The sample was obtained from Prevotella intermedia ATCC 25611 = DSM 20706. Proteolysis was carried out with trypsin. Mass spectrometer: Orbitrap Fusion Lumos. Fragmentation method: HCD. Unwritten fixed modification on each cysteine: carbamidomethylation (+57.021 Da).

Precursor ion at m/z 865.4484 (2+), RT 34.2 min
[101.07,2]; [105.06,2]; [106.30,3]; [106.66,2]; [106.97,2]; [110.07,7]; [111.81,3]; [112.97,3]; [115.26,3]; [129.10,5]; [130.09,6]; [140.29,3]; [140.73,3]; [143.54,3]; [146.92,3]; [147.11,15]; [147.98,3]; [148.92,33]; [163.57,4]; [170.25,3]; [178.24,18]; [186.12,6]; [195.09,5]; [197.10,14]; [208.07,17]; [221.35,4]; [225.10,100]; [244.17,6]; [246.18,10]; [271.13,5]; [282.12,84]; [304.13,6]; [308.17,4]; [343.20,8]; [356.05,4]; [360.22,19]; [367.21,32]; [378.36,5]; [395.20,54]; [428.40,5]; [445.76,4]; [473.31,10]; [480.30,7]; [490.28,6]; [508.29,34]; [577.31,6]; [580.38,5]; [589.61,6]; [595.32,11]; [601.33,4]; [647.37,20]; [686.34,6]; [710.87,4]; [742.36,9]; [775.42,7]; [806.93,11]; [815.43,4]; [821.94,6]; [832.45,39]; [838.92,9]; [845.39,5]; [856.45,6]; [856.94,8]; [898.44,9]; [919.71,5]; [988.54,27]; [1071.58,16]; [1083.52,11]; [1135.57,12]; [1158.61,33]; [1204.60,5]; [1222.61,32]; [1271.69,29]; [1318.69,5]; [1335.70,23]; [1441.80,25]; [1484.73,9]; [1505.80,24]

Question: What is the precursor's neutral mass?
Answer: 1728.882 Da, which is the difference m/z − 1.00728 multiplied by 2.

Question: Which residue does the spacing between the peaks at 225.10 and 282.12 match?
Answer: The two peaks differ by 57.02; this matches glycine (G), residue mass 57.02.

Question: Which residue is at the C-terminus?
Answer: It is lysine (K).

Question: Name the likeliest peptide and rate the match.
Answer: SHGILSM(+15.99)GVGQSSLNVK [99%]

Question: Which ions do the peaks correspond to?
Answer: 147.11 y1; 246.18 y2; 360.22 y3; 473.31 y4; 647.37 y6; 775.42 y7; 832.45 y8; 988.54 y10; 1135.57 y11; 1222.61 y12; 1335.70 y13; 1505.80 y15; 821.94 y16(2+); 225.10 b2; 282.12 b3; 395.20 b4; 508.29 b5; 595.32 b6; 742.36 b7; 898.44 b9; 1083.52 b11; 1484.73 b15; 129.10 y1-18; 130.09 y1-17; 343.20 y3-17; 815.43 y8-17; 1071.58 y11-64; 1158.61 y12-64; 1204.60 y12-18; 1271.69 y13-64; 1441.80 y15-64; 490.28 b5-18; 577.31 b6-18; 197.10 a2; 367.21 a4; 480.30 a5; 856.45 precursor-18(2+); 856.94 precursor-17(2+); 195.09 internal HG; 304.13 internal M(+15.99)GV; 308.17 internal HGI; 101.07 imm. Q; 110.07 imm. H

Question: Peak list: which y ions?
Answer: y1, y2, y3, y4, y6, y7, y8, y10, y11, y12, y13, y15 and y16.